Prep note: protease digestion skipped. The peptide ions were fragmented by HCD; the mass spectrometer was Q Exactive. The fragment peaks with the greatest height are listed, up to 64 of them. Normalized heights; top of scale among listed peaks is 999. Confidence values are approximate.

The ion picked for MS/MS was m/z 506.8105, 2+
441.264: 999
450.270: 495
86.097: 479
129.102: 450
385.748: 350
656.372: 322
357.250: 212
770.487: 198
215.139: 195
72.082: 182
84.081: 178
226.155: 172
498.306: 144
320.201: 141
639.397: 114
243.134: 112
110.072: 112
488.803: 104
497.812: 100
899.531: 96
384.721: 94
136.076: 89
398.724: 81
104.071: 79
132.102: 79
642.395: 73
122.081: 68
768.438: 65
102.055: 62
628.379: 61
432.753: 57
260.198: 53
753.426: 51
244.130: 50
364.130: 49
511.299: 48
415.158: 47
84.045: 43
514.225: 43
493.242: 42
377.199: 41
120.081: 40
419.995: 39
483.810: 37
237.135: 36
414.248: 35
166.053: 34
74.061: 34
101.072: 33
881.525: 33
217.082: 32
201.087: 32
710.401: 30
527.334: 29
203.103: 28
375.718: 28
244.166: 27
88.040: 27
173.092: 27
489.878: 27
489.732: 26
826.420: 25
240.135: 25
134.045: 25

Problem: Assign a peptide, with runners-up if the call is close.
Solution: {"LEKREPKL": "90%", "LEKREPLK": "10%"}
More than one sequence is compatible with the scan.

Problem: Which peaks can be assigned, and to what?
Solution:
132.102	y1
260.198	y2
357.250	y3
642.395	y5
770.487	y6
385.748	y6^2+
899.531	y7
450.270	y7^2+
243.134	b2
527.334	b4
656.372	b5
753.426	b6
881.525	b7
441.264	b7^2+
432.753	b7-NH3^2+
215.139	a2
628.379	a5
226.155	internal PK
414.248	internal EKR
511.299	internal KREP
84.045	E-H2O immonium
84.081	K-NH3 immonium
86.097	L/I immonium
102.055	E immonium

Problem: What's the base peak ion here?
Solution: What appears at m/z 441.264 is b7^2+, namely the first 7 residues (LEKREPK), charge 2+.

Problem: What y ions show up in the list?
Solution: y1, y2, y3, y5, y6 and y7.